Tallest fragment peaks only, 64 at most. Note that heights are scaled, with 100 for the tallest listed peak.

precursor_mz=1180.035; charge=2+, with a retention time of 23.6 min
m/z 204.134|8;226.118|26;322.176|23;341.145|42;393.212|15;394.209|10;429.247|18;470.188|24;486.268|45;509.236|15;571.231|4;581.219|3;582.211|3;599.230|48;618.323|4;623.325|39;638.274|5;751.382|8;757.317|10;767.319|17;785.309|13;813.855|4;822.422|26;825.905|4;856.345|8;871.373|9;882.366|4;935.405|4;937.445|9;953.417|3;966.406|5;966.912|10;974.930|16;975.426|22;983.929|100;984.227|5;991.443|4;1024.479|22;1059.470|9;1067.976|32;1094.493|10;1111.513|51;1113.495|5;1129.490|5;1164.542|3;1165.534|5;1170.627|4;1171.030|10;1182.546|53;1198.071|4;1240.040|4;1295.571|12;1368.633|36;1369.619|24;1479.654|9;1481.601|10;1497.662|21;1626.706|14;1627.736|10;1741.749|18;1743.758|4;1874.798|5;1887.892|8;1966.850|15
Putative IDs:
  [Gln->pyro-Glu]-QLPAPQDEEWASSDAQHGPQGK	secure, 99%
Modified residues: cyclisation to pyroglutamate on the N-terminus
Matched intensity: 83%
Bond coverage: 18 of 21
Taxon: Homo sapiens
Precursor neutral mass: 2358.055 Da
Order not shown by the fragments: Q1-L2, P19-Q20, G21-K22
Peak annotations:
m/z 204.134|8 <y2>;226.118|26 <internal-PQ>;322.176|23 <b3>;341.145|42 <internal-PQD>;393.212|15 <b4>;394.209|10 <internal-PAPQ>;429.247|18 <y4>;470.188|24 <internal-PQDE>;486.268|45 <y5>;509.236|15 <internal-PAPQD>;571.231|4 <?>;581.219|3 <?>;582.211|3 <?>;599.230|48 <internal-PQDEE>;618.323|4 <b6>;623.325|39 <y6>;638.274|5 <internal-PAPQDE>;751.382|8 <y7>;757.317|10 <?>;767.319|17 <?>;785.309|13 <internal-PQDEEW>;813.855|4 <y15 2+>;822.422|26 <y8>;825.905|4 <?>;856.345|8 <?>;871.373|9 <y16 2+>;882.366|4 <?>;935.405|4 <y17 2+>;937.445|9 <y9>;953.417|3 <?>;966.406|5 <?>;966.912|10 <?>;974.930|16 <y18-H2O 2+>;975.426|22 <y18-NH3 2+>;983.929|100 <y18 2+>;984.227|5 <?>;991.443|4 <b9>;1024.479|22 <y10>;1059.470|9 <y20-NH3 2+>;1067.976|32 <y20 2+>;1094.493|10 <y11-NH3>;1111.513|51 <y11>;1113.495|5 <?>;1129.490|5 <?>;1164.542|3 <y12-H2O>;1165.534|5 <y12-NH3>;1170.627|4 <?>;1171.030|10 <parent-H2O 2+>;1182.546|53 <y12>;1198.071|4 <?>;1240.040|4 <?>;1295.571|12 <?>;1368.633|36 <y13>;1369.619|24 <?>;1479.654|9 <y14-H2O>;1481.601|10 <?>;1497.662|21 <y14>;1626.706|14 <y15>;1627.736|10 <?>;1741.749|18 <y16>;1743.758|4 <?>;1874.798|5 <?>;1887.892|8 <?>;1966.850|15 <y18>

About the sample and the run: The specimen is from Homo sapiens. The sample: run type: fraction series; strain: MHCC97H; material: cells; health: hepatocellular carcinoma; method: Q Exactive, data-dependent LC-MS/MS; fraction: fraction 21. The experiment used HCD for fragmentation.